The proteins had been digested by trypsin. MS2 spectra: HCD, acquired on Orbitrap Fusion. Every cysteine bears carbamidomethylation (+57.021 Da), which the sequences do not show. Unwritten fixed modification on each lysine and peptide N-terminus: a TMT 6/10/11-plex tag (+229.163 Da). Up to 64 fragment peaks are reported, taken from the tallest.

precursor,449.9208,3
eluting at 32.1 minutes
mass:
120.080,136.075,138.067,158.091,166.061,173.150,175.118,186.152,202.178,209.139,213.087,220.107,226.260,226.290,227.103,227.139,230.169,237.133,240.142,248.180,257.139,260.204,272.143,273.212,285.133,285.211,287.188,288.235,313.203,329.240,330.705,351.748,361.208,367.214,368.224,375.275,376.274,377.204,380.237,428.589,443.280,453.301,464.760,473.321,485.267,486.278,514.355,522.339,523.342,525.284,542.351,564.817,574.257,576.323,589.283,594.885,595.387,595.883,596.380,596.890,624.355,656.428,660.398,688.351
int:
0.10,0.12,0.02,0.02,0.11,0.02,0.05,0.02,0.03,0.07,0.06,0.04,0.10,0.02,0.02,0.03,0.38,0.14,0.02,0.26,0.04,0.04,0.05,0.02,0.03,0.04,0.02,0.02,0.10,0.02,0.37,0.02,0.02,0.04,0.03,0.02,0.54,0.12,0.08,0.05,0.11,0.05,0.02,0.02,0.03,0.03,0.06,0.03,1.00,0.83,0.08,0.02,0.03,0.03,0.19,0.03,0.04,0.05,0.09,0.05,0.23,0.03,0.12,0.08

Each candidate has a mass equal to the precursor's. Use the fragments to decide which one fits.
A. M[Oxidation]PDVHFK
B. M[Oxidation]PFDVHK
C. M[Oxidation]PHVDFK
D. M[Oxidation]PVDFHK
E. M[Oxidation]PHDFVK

A, peptide M[Oxidation]PDVHFK.

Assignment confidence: confident, 99%
Annotation: 120.080 [F immonium], 230.169 [cleaved tag], 330.705 [y3++], 376.274 [y1], 377.204 [b1], 380.237 [y4++], 428.589 [p-CH4SO+++], 486.278 [y6++], 523.342 [y2], 525.284 [b3-CH4SO], 589.283 [b3], 624.355 [b4-CH4SO], 660.398 [y3], 688.351 [b4]